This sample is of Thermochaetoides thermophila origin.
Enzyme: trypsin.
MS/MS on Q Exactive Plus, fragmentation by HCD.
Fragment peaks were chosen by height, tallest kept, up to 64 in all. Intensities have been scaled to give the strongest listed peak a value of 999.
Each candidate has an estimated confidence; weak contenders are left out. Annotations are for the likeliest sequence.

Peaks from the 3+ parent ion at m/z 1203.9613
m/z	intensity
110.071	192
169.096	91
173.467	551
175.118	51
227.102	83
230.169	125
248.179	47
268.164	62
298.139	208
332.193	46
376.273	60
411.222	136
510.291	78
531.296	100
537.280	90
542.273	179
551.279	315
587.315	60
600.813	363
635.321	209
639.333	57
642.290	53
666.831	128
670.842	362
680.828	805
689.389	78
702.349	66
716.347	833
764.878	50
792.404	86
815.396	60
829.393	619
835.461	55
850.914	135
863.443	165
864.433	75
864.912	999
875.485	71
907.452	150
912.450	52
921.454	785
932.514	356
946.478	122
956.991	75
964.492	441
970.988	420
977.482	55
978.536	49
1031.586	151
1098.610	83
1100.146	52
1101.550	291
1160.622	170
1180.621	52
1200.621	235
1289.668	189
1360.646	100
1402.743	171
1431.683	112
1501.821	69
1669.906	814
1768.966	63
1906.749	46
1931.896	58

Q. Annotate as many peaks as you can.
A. {"110.071": "Imm-H", "169.096": "internal AP", "175.118": "y1", "227.102": "internal PE", "230.169": "tag ion", "268.164": "internal VPA", "298.139": "internal APE", "411.222": "internal PEAL", "510.291": "internal PEALV", "531.296": "b3", "542.273": "b8-H2O^2+", "551.279": "b8^2+", "600.813": "b9^2+", "639.333": "internal PAVLEE", "680.828": "b10^2+", "689.389": "y6", "716.347": "b11^2+", "764.878": "b12^2+", "792.404": "b5", "829.393": "b13^2+", "835.461": "y16^2+", "863.443": "b6", "864.912": "b14^2+", "875.485": "y8", "912.450": "b15-H2O^2+", "921.454": "b15^2+", "932.514": "y9", "946.478": "b7-H2O", "964.492": "b7", "970.988": "b16^2+", "1031.586": "y10", "1101.550": "b8", "1160.622": "y11", "1200.621": "b9", "1289.668": "y12", "1360.646": "b10", "1402.743": "y13", "1431.683": "b11", "1501.821": "y14", "1669.906": "y16", "1768.966": "y17"}

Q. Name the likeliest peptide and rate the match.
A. [+229.1629]-TAEFNATHVC[+57.0215]APEALVPAVLEEVGSVTNTVVR (confidence 0.99)

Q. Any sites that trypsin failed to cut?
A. No, none.

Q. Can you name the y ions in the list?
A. y1, y6, y8, y9, y10, y11, y12, y13, y14, y16 and y17.

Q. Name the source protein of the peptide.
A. Uncharacterized protein (CTHT_0012200, G0S135, Chaetomium thermophilum), residues 426 to 457.